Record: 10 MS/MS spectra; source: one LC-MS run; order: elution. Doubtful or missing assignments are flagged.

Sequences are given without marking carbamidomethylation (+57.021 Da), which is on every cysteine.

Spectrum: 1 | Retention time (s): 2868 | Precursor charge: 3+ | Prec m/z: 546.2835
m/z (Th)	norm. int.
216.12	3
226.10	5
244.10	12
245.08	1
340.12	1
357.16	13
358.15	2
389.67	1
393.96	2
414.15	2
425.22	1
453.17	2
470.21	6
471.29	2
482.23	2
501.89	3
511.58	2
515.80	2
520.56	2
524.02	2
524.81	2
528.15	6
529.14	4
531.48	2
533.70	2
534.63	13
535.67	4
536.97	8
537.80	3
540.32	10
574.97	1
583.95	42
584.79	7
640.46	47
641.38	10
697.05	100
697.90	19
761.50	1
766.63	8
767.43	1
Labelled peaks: 583.95 y(12)++; 640.46 y(13)++; 697.05 y(14)++; 244.10 b(2)+; 357.16 b(3)+; 470.21 b(4)+; 226.10 b(2)-H2O+; 453.17 b(4)-NH3+; 216.12 a(2)+; 540.32 parent-H2O+++; 358.15 b(3)+ M+1; 471.29 b(4)+ M+1
Candidates, best first:
1. NEIIPTGGHDADGVLK isolated at M+1 (strong, 90%)

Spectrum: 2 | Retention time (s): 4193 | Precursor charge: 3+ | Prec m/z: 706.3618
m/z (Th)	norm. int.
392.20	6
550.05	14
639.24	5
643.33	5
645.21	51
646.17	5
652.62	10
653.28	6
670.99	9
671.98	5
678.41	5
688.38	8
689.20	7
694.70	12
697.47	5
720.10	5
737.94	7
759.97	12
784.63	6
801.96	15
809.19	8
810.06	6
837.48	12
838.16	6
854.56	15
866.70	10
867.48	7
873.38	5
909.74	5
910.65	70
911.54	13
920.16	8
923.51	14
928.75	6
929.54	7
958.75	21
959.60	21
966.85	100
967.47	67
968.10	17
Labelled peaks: 392.20 y(3)+; 678.41 y(6)+; 652.62 y(14)++; 688.38 y(15)++; 737.94 y(16)++; 801.96 y(18)++; 837.48 y(19)++; 923.51 y(21)++; 643.33 b(8)+; 670.99 b(17)++; 784.63 b(19)++; 854.56 b(21)-H2O++
Candidates, best first:
1. SLATAAGAVAGGVAGQ[Deamidated]GVQSAMNK (moderate, 70%)
2. SLATAAGAVAGGVAGQGVQ[Deamidated]SAMNK (very weak, 10%)

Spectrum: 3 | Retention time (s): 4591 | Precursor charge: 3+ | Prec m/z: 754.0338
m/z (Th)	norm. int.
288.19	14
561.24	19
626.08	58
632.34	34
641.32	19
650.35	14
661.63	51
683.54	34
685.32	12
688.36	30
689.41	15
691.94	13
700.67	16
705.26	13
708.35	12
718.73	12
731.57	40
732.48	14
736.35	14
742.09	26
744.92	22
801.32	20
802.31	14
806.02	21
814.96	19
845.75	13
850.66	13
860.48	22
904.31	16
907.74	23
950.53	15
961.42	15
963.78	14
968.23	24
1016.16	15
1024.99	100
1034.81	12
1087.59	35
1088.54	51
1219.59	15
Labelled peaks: 288.19 y(2)+; 561.24 y(5)+; 632.34 y(6)+; 731.57 y(7)+; 860.48 y(8)+; 961.42 y(9)+; 705.26 y(20)+++; 650.35 b(12)++; 700.67 b(13)++; 850.66 b(16)++; 907.74 b(17)++; 641.32 b(12)-H2O++; 691.94 b(13)-H2O++; 806.02 b(15)-H2O++; 732.48 y(7)+ M+1
Candidates, best first:
1. FAHSN[Deamidated]GQLNDTLTEVADGTLR (weak, 55%)
2. FAHSNGQLN[Deamidated]DTLTEVADGTLR (very weak, 30%)

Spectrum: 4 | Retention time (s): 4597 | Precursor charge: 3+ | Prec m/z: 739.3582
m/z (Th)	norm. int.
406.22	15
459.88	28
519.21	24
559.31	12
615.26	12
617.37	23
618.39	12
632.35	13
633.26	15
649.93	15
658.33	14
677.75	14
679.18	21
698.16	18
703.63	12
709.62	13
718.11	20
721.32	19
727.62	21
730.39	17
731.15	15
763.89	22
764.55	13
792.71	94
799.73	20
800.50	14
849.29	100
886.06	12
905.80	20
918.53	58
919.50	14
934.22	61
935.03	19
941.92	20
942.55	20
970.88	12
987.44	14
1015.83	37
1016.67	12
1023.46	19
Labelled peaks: 559.31 y(5)+; 658.33 y(6)+; 918.53 y(8)+; 459.88 y(8)++; 792.71 y(13)++; 849.29 y(15)++; 905.80 y(16)++; 987.44 y(17)++; 406.22 b(3)+; 519.21 b(4)+; 633.26 b(6)+; 649.93 b(11)++; 886.06 b(15)++; 970.88 b(17)++; 615.26 b(6)-H2O+; 919.50 y(8)+ M+1
Candidates, best first:
1. IEYLGGCVNEM[Dioxidation]PYVLAVEK (weak, 40%)

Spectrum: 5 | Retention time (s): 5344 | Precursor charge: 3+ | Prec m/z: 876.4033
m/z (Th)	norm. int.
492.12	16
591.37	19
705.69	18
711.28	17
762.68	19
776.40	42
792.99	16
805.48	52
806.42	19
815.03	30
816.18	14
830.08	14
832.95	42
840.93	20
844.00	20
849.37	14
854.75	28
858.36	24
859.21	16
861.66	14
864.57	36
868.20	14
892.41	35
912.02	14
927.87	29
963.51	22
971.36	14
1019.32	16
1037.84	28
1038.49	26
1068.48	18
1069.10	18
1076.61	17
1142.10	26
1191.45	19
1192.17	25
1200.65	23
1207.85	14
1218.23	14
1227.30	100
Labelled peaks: 492.12 y(4)+; 591.37 y(5)+; 805.48 y(7)+; 892.41 y(8)+; 963.51 y(9)+; 1076.61 y(10)+; 776.40 b(14)++; 832.95 b(15)++; 912.02 b(17)++; 1019.32 b(19)++; 1068.48 b(20)++; 1142.10 b(21)++; 1191.45 b(22)++; 1227.30 b(23)++; 1218.23 b(23)-H2O++; 806.42 y(7)+ M+1
Candidates, best first:
1. AEAVCSQDAM[Dioxidation]DDIILASDVVM[Oxidation]VAR (very weak, 35%)

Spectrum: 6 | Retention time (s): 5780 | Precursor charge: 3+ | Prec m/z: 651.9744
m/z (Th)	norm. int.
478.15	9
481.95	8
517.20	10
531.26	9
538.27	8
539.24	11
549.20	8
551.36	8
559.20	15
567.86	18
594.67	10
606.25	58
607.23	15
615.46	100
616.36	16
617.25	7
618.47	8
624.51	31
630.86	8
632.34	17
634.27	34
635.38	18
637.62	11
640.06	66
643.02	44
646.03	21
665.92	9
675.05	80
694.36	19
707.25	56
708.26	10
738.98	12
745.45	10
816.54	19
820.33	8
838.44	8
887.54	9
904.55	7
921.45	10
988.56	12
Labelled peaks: 478.15 y(4)+; 549.20 y(5)+; 606.25 y(6)+; 707.25 y(7)+; 820.33 y(8)+; 921.45 y(9)+; 481.95 b(8)++; 517.20 b(9)++; 567.86 b(10)++; 624.51 b(11)++; 675.05 b(12)++; 738.98 b(14)++; 531.26 y(5)-H2O+; 615.46 b(11)-H2O++; 665.92 b(12)-H2O++; 694.36 b(13)-H2O++; 646.03 parent-H2O+++; 607.23 y(6)+ M+1; 708.26 y(7)+ M+1
Candidates, best first:
1. M[Oxidation]TLDDWALATITGADSEK (strong, 90%)

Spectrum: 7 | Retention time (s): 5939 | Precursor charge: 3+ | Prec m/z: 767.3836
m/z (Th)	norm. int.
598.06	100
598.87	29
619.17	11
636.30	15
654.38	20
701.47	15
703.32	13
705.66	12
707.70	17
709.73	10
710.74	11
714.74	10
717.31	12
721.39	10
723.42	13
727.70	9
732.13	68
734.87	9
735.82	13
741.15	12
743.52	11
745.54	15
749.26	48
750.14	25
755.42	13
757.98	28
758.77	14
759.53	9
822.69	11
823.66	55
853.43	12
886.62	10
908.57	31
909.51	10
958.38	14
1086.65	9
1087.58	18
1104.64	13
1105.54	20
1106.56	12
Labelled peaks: 619.17 y(6)+; 853.43 y(8)+; 598.06 y(11)++; 654.38 b(7)+; 1104.64 b(11)+; 723.42 b(14)++; 749.26 y(7)-NH3+ or y(14)-H2O++
Candidates, best first:
1. GTLLVGLEGTYPPFSFQGDDGK isolated at M+2 (weak, 60%)

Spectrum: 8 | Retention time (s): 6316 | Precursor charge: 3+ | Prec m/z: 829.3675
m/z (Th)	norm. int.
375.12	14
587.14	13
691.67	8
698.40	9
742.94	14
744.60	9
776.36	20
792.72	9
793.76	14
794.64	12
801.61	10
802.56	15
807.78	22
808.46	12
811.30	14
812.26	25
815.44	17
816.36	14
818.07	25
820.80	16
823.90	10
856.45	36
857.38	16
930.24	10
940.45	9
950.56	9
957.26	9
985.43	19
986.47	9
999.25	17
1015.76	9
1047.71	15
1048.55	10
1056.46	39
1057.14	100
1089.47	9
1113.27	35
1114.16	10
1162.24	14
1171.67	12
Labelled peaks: 587.14 y(4)+; 856.45 y(7)+; 985.43 y(8)+; 1171.67 y(9)+; 999.25 y(16)++; 1056.46 y(17)++; 1113.27 y(18)++; 375.12 b(3)+; 957.26 b(8)+; 950.56 b(16)++; 1089.47 b(18)++; 811.30 b(7)-H2O+; 812.26 b(7)-NH3+; 857.38 y(7)+ M+1; 986.47 y(8)+ M+1
Candidates, best first:
1. M[Oxidation]NIDTDTQWATWEGVLNYYK, carrying a sodium ion in place of a proton (+21.982 Da) at an undetermined site (weak, 40%)

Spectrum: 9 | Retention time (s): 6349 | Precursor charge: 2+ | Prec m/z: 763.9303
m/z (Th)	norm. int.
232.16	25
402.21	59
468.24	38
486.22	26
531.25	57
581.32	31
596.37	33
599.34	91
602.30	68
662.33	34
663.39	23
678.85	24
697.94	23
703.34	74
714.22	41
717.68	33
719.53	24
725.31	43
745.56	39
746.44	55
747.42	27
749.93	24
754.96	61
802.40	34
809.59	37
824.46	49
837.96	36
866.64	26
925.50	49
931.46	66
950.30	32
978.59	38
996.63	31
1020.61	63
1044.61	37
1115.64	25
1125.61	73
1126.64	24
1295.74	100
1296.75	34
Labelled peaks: 232.16 y(2)+; 402.21 y(4)+; 531.25 y(5)+; 602.30 y(6)+; 703.34 y(7)+; 802.40 y(8)+; 931.46 y(9)+; 1044.61 y(10)+; 1115.64 y(11)+; 678.85 y(13)++; 596.37 b(6)+; 725.31 b(7)+; 824.46 b(8)+; 925.50 b(9)+; 996.63 b(10)+; 1125.61 b(11)+; 1295.74 b(13)+; 978.59 b(10)-H2O+; 754.96 parent-H2O++; 1126.64 b(11)+ M+1; 1296.75 b(13)+ M+1
Candidates, best first:
1. GIIQAIEVTAEGIGR (very strong, 99%)

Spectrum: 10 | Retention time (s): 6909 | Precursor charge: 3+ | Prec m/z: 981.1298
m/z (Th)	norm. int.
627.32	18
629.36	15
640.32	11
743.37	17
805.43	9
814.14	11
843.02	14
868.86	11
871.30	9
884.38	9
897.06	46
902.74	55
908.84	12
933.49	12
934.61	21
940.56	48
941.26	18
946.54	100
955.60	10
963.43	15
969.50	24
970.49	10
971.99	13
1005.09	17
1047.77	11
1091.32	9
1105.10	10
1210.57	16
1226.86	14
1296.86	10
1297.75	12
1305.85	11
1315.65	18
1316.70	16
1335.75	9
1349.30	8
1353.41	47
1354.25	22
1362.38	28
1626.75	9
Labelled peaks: 933.49 y(8)+; 1315.65 y(11)+; 629.36 b(6)+; 743.37 b(7)+; 969.50 b(9)+; 1626.75 b(15)+; 814.14 b(15)++; 955.60 b(17)++; 1005.09 b(18)++; 1226.86 b(21)++; 1305.85 b(23)++; 1362.38 b(24)++; 1297.75 y(11)-H2O+; 946.54 b(17)-H2O++; 1353.41 b(24)-H2O++; 970.49 b(9)+ M+1; 1316.70 y(11)+ M+1
Candidates, best first:
1. LIDASENPEPETESNPWVEQWGTLLS (weak, 60%)

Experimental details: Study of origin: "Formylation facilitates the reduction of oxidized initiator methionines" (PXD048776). organism=Escherichia coli. Experimental condition: method: C18 nanoLC, Orbitrap Fusion Lumos, positive mode, DDA CID. Enzyme used for proteolysis: trypsin. Which fragmentation method? CID. MS2 resolution: low (0.5 m/z tolerance).